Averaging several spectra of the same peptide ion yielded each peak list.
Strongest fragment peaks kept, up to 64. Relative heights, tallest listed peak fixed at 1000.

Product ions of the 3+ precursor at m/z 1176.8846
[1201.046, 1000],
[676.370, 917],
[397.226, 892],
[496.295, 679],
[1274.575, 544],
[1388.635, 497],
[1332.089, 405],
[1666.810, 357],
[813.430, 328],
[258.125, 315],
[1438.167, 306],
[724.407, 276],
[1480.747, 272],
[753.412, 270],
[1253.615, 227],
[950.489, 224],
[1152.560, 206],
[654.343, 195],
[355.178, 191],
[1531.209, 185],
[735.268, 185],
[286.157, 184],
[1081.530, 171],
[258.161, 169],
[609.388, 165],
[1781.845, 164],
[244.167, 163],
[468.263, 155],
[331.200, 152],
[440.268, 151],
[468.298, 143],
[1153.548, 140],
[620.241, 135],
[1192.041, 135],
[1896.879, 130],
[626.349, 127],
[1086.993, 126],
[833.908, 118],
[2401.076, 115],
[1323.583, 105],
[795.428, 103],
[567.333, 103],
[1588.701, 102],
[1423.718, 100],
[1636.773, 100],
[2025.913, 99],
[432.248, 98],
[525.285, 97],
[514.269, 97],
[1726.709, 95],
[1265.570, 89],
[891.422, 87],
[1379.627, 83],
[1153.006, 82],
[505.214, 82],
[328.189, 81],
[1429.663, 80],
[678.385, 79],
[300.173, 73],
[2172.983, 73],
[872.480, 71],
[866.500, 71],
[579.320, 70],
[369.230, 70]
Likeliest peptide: WAPLWVIDFPMFEDDGEGGLTAMHHPFTSPK
Confidence in the match: 99%
Mods: none; Matched intensity: 92%; Source protein: Aspartate--tRNA ligase (aspS, P21889); Position in protein: 425-455
Labelled peaks:
244.167,y_2
258.125,b_2
258.161,internal-WV-CO
286.157,internal-WV
300.173,internal-LW
328.189,internal-VID
331.200,y_3
355.178,b_3
397.226,internal-PLW
432.248,y_4
440.268,a_4
468.263,b_4
496.295,internal-PLWV
505.214,internal-PMFE
514.269,internal-WVID
579.320,y_5
609.388,internal-PLWVI
620.241,internal-PMFED
626.349,a_5
654.343,b_5
676.370,y_6
724.407,internal-PLWVID
735.268,internal-PMFEDD
753.412,b_6
813.430,y_7
833.908,y_16^2+
866.500,b_7
891.422,y_17^2+
950.489,y_8
1081.530,y_9
1086.993,y_20^2+
1152.560,y_10
1153.548,y_10 isotope
1192.041,y_22-H2O^2+
1201.046,y_22^2+
1253.615,y_11
1265.570,y_23-H2O^2+
1274.575,y_23^2+
1323.583,y_24-NH3^2+
1332.089,y_24^2+
1379.627,y_25-H2O^2+
1388.635,y_25^2+
1423.718,y_13
1429.663,y_26-NH3^2+
1438.167,y_26^2+
1480.747,y_14
1531.209,y_27^2+
1666.810,y_16
1781.845,y_17
1896.879,y_18
2025.913,y_19
2172.983,y_20
2401.076,y_22

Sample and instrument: The biological source of the sample is Escherichia coli. For these spectra the fragmentation method was HCD.